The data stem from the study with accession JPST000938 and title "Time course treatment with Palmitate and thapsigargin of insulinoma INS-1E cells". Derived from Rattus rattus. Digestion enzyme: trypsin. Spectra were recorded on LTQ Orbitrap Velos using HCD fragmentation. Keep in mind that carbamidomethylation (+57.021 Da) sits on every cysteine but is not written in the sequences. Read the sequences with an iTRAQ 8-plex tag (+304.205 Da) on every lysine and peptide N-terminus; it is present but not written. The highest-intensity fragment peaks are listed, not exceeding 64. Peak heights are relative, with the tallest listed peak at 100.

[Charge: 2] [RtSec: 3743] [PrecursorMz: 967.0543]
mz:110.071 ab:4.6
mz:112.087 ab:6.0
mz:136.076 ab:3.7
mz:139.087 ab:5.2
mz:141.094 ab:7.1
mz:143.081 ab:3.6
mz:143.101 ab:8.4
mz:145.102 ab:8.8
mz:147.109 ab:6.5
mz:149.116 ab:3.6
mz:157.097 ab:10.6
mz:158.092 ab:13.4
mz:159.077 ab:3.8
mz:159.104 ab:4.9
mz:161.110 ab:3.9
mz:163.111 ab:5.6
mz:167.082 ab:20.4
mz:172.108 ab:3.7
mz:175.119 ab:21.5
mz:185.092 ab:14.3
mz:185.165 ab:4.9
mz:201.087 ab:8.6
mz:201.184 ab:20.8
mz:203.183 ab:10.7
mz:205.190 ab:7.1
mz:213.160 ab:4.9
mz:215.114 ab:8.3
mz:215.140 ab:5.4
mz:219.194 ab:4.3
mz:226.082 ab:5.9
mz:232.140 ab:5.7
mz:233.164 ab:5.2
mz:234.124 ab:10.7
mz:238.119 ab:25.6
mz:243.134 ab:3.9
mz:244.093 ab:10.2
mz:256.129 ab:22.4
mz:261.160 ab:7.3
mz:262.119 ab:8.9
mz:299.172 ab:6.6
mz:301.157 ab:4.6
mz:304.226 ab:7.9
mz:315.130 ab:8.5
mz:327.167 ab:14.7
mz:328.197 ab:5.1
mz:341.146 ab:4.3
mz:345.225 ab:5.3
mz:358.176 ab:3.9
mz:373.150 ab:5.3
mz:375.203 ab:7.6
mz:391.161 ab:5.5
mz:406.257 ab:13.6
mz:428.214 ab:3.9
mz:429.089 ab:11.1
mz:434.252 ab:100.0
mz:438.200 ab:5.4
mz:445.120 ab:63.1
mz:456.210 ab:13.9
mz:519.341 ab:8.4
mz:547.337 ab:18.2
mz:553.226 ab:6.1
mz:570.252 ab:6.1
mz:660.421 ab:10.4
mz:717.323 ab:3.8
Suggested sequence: ELLPSAAENFLVLGR
Chance of being right: 0.90
Runners-up: none found
Theoretical neutral mass: 1932.0987 Da; Source protein: IQ calmodulin-binding motif-containing protein 1 (Iqcb1, A0A8I5ZLP5); Measured neutral mass: 1932.094 Da; Order not fixed by the main ion series: P4-V12
Explained peaks: y1 175.119 | y2 232.140 | y3 345.225 | b1 434.252 | b2 547.337 | b3 660.421 | y1-NH3 158.092 | y2-NH3 215.114 | y3-NH3 328.197 | a1 406.257 | a2 519.341 | int. PSA-H2O 238.119 | int. PSA 256.129 | int. AEN 315.130 | int. PSAA 327.167 | int. ENF-H2O 373.150 | int. NFL 375.203 | int. ENF 391.161 | int. PSAAE 456.210 | int. PSAAEN 570.252 | imm(R-NH3) 112.087